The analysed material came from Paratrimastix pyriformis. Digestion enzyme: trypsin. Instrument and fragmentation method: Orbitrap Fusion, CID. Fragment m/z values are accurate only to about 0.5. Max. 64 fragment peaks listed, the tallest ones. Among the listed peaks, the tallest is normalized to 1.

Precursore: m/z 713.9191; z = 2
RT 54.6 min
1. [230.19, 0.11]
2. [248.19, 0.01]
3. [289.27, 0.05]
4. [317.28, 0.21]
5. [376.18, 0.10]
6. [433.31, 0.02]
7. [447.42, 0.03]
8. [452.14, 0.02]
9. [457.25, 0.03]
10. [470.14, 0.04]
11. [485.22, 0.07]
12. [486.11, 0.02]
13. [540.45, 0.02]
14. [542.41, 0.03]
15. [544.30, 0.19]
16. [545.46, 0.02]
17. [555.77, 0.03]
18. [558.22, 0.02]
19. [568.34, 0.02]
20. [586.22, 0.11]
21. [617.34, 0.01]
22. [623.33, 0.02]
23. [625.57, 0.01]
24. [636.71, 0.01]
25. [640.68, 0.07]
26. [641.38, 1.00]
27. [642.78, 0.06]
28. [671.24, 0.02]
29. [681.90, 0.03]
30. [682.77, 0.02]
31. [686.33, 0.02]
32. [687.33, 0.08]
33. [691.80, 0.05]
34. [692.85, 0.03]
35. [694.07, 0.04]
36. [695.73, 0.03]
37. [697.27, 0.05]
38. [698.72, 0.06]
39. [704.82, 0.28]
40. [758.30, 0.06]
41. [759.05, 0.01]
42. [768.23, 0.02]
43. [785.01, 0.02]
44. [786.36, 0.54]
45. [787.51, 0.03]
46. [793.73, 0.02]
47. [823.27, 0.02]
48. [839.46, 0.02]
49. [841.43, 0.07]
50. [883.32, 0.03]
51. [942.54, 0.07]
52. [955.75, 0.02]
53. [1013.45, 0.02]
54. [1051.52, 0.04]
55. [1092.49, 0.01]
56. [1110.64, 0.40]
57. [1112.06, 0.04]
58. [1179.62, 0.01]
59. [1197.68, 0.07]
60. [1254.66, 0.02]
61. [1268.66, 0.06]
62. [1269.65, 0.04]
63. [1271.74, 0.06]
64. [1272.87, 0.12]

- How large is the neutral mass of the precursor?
  That works out to 1425.824 Da: (m/z − 1.00728) × 2.

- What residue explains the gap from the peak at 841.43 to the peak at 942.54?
  The match is threonine (T): gap 101.11, residue mass 101.05.

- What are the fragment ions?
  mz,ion
376.18,y1
544.30,y3
641.38,y4
841.43,y6
942.54,y7
1110.64,y9
555.77,y9++
317.28,b1
485.22,b3
586.22,b4
786.36,b6
883.32,b7
1051.52,b9
623.33,y4-H2O
568.34,b4-H2O
697.27,b5-H2O
289.27,a1
457.25,a3
558.22,a4
687.33,a5
758.30,a6
704.82,parent-H2O++
486.11,b3 13C
545.46,y3 13C
787.51,b6 13C

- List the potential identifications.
  1) (+229.16)-SPATEAPPAK(+229.16) (0.99)

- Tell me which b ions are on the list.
  b1, b3, b4, b6, b7 and b9.